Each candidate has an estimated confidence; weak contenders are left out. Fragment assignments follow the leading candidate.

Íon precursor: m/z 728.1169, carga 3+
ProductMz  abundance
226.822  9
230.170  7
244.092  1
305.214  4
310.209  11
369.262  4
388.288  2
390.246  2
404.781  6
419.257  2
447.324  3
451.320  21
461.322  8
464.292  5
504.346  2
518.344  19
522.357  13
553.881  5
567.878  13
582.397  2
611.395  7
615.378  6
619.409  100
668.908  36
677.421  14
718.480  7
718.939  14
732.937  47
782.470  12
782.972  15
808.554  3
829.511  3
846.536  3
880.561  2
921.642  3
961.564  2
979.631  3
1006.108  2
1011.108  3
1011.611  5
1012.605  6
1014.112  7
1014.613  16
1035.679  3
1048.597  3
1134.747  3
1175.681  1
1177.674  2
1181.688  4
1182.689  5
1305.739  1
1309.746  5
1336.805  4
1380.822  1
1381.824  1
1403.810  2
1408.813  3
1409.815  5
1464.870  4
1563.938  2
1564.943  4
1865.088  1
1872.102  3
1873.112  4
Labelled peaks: 451.320: y1 +K(tmtpro), 522.357: y2 +A, 619.409: y3 +P, 310.209: y3++, 718.480: y4 +V, 846.536: y5 +Q, 961.564: y6 +D, 1048.597: y7 +S, 369.262: b1++ +(tmtpro)-K(tmtpro), 808.554: b2 +A, 404.781: b2++, 921.642: b3 +I, 461.322: b3++, 1035.679: b4 +N, 518.344: b4++, 1134.747: b5 +V, 567.878: b5++, 611.395: b6++ +S, 1336.805: b7 +D, 668.908: b7++, 1464.870: b8 +Q, 732.937: b8++, 1563.938: b9 +V, 782.470: b9++, 504.346: y2-H2O, 829.511: y5-NH3, 244.092: internal DQ, 305.214: cleaved tag, 782.972: b9++ isotope, 1564.943: b9 isotope
Interpretation: (tmtpro)-K(tmtpro)AINVSDQVPAK(tmtpro) (99%)
Formula: C79[13C]21H171N19[15N]6O27
Monoisotopic mass: 2181.3303 Da
Precursor mass error: -0.6 ppm
Share of listed intensity explained: 71%
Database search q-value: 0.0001
Precursor neutral mass: 2181.329 Da
Order not fixed by the main ion series: none

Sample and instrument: Proteins were subjected to digestion with trypsin. Instrument used: Orbitrap Fusion Lumos.